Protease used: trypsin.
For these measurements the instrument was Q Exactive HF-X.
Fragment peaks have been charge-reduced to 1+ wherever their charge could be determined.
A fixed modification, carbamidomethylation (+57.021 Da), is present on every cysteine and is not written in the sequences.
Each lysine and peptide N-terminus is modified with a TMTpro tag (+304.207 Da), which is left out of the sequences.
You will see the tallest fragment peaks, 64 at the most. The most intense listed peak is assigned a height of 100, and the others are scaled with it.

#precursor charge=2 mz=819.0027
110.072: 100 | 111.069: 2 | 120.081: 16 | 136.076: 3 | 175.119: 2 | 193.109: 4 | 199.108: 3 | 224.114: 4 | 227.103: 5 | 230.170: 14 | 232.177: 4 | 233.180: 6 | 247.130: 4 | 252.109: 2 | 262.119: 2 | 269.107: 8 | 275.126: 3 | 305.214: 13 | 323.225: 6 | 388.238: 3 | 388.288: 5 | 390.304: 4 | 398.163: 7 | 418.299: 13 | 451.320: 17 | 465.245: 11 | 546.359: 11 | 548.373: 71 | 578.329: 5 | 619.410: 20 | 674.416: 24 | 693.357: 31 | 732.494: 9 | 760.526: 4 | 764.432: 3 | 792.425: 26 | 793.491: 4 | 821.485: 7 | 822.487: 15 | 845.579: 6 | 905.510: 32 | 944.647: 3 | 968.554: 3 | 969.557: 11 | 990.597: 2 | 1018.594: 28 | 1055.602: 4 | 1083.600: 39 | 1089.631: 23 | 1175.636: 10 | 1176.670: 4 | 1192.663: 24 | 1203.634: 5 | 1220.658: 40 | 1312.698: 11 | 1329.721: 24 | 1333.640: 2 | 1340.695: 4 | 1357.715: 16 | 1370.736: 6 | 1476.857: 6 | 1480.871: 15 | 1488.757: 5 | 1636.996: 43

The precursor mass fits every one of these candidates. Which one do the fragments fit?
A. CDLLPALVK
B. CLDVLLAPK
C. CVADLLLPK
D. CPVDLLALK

Answer: B (CLDVLLAPK). b and y ions matched to peaks: 4 for A, 13 for B, 4 for C and 2 for D.

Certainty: 99%
What each peak is: whole tag 305.214, y1 451.320, b1 465.245, y2 548.373, b2 578.329, y3 619.410, b3 693.357, y4 732.494, a4 764.432, b4 792.425, y5 845.579, b5 905.510, y6 944.647, a6 990.597, b6 1018.594, b7 1089.631, p 1636.996